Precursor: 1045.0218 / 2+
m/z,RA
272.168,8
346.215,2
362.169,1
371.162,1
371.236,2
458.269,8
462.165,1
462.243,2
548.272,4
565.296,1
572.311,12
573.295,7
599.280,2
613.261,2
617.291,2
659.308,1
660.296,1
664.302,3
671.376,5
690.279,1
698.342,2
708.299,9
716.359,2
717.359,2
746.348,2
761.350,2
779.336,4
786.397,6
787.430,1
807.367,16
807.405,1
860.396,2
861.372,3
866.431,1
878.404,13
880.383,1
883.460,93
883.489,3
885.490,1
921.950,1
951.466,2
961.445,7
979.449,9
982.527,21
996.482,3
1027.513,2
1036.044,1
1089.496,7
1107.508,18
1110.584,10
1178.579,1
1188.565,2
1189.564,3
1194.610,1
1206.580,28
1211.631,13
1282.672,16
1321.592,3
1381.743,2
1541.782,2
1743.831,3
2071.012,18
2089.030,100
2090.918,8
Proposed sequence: VFVDSC(+57.02)VATQVPDVNSVPR
ID confidence: very strong, 99%
Calculated monoisotopic mass: 2088.0310 Da; Mass error: -0.9 ppm; Cleavages seen: 15 of 18; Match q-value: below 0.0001; Measured neutral mass: 2088.029 Da; Order not shown by the fragments: V1-F2, D4-S5, P18-R19
Ions assigned:
y2 272.168
b3 346.215
internal FVD 362.169
y3 371.236
y4 458.269
internal VDSC(+57.02) 462.165
b5 548.272
y5 572.311
y6 671.376
b6-H2O 690.279
b6 708.299
y7 786.397
b7 807.367
b8-H2O 860.396
y8-NH3 866.431
b8 878.404
y8 883.460
y17^2 921.950
b9-H2O 961.445
b9 979.449
y9 982.527
b10-H2O 1089.496
b10 1107.508
y10 1110.584
a11 1178.579
b11-H2O 1188.565
b11-NH3 1189.564
y11-NH3 1194.610
b11 1206.580
y11 1211.631
y12 1282.672
y13 1381.743
y14 1541.782
y16 1743.831
precursor 2089.030

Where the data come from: Protein cleavage by trypsin. Instrument = timsTOF Pro.